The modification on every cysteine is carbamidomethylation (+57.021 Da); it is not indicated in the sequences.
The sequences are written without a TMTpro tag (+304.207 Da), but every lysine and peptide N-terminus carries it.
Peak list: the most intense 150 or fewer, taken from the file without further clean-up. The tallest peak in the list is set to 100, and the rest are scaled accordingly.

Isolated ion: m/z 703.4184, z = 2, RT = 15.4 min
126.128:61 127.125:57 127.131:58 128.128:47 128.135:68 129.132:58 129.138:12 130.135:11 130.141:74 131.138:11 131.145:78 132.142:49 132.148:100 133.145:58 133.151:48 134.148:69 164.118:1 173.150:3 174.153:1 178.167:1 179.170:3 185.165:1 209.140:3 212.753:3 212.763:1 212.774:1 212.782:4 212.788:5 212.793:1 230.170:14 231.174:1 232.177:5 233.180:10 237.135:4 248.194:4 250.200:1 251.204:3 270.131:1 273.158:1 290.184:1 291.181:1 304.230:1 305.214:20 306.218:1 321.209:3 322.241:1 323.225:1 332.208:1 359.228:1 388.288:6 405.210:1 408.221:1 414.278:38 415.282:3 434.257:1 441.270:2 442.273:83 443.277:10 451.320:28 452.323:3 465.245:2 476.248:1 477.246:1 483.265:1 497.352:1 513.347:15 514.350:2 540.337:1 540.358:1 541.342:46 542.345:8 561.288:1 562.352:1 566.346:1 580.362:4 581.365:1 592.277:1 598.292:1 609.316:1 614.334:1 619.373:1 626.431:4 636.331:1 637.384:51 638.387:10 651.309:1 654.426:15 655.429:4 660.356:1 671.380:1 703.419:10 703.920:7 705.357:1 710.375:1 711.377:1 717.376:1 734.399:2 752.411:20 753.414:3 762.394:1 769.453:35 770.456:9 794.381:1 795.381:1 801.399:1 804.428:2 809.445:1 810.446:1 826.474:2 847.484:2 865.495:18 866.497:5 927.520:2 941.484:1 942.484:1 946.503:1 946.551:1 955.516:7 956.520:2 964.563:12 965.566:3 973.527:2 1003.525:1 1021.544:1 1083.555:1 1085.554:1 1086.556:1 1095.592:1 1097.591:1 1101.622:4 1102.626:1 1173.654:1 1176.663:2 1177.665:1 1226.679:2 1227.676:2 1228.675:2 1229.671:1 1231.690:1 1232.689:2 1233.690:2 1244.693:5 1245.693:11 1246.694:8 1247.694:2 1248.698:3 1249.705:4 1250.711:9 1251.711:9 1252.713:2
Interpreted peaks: reporter ion at 126.13; reporter ion at 127.13; reporter ion at 127.13; reporter ion at 128.13; reporter ion at 128.14; reporter ion at 129.13; reporter ion at 129.14; reporter ion at 130.14; reporter ion at 130.14; reporter ion at 131.14; reporter ion at 131.15; reporter ion at 132.14; reporter ion at 132.15; reporter ion at 133.15; reporter ion at 133.15; reporter ion at 134.15; cleaved tag at 305.21; cleaved tag isotope at 306.22; a1 at 414.28; a1 isotope at 415.28; b1 at 442.27; b1 isotope at 443.28; y1 at 451.32; y1 isotope at 452.32; a2 at 513.35; a2 isotope at 514.35; b2 at 541.34; b2 isotope at 542.35; y2 at 566.35; y3-H2O at 619.37; a3 at 626.43; y3 at 637.38; y3 isotope at 638.39; b3 at 654.43; b3 isotope at 655.43; parent²⁺ at 703.42; parent²⁺ isotope at 703.92; y4-H2O at 734.40; y4 at 752.41; y4 isotope at 753.41; b4 at 769.45; b4 isotope at 770.46; y5-H2O at 847.48; y5 at 865.50; y5 isotope at 866.50; a6 at 927.52; y6-H2O at 946.55; b6 at 955.52; b6 isotope at 956.52; y6 at 964.56; y6 isotope at 965.57
Putative IDs: {"HVIDADK": 0.50, "VHIDADK": 0.10}
The order of two neighbouring residues is in doubt.
Neutral mass: 1404.822 Da

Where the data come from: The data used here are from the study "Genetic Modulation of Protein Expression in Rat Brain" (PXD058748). Sample source (organism): Rattus norvegicus. Conditions of this sample: material: whole brain. Digestion was done with trypsin. Acquisition details: instrument Orbitrap Fusion, fragmentation HCD.